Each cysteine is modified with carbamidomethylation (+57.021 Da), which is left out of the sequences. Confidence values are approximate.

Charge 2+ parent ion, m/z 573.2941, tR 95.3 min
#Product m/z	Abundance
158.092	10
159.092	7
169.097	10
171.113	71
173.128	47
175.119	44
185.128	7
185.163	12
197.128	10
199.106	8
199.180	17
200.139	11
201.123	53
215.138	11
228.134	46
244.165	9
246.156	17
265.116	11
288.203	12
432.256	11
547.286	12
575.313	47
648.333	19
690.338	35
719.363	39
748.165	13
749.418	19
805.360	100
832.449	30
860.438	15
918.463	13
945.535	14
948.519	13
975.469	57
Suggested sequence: GLGLDDTLDAR
Estimated confidence: high
Runners-up: nothing close
Modifications: none; Calculated mass: 1144.5724 Da; Mass error: +1.1 ppm
Fragment ions:
| m/z | ion |
|---|---|
| 158.092 | y1-NH3 |
| 171.113 | b2 |
| 175.119 | y1 |
| 197.128 | int TL-H2O |
| 200.139 | a3 |
| 215.138 | int TL |
| 228.134 | b3 |
| 246.156 | y2 |
| 575.313 | y5 |
| 690.338 | y6 |
| 805.360 | y7 |
| 918.463 | y8 |
| 975.469 | y9 |

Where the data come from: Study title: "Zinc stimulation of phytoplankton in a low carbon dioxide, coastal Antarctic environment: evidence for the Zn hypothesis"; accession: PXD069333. Experimental condition: organism: marine phytoplankton community (marine metagenome); material: seawater particulate biomass on GFF filter; setting: coastal Antarctic surface ocean, shipboard incubation; treatment: unamended control. Enzyme used for proteolysis: trypsin. Instrument of acquisition: Orbitrap Fusion.